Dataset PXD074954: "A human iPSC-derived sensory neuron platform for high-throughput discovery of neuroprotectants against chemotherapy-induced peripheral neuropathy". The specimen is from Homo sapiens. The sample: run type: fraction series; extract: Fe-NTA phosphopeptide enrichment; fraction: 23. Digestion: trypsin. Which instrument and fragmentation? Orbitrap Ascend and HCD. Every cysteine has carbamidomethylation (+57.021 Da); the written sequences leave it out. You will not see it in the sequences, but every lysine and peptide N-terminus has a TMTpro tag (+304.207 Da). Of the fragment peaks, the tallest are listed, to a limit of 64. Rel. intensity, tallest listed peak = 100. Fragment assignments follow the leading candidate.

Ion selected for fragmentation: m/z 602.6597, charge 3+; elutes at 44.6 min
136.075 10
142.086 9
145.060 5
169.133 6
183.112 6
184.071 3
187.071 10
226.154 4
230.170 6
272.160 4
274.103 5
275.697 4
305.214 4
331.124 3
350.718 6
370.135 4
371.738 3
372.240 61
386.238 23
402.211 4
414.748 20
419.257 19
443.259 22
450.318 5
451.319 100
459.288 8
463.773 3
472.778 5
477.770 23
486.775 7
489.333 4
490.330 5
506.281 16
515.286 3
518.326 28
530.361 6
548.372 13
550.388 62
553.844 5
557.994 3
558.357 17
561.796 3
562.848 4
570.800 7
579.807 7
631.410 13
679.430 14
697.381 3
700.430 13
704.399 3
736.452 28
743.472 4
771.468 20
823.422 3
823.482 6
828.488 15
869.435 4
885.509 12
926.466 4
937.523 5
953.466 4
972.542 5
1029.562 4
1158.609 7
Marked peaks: 145.060 is internal GS | 187.071 is internal GE | 274.103 is internal SGE | 275.697 is y2++ | 305.214 is cleaved tag | 331.124 is internal GSGE | 419.257 is b1 | 451.319 is y1 | 490.330 is a2 | 518.326 is b2 | 550.388 is y2 | 631.410 is b3 | 679.430 is y3 | 700.430 is b4-H3PO4 | 736.452 is y4 | 771.468 is b5-H3PO4 | 823.482 is y5 | 828.488 is b6-H3PO4 | 885.509 is b7-H3PO4 | 926.466 is b6 | 937.523 is y7 | 972.542 is b8-H3PO4 | 1029.562 is b9-H3PO4 | 1158.609 is b10-H3PO4
Call: NVLS(ph)AGGSGEVK 99%
Mods: phosphorylation on S4
Molecular formula: C62[13C]14H131N16[15N]4O27P
Precursor error: -0.5 ppm
Explained intensity: 53%
Protein match: Serine/threonine-protein kinase Nek1 (NEK1, Q96PY6)
Order not fixed by the main ion series: S4-A5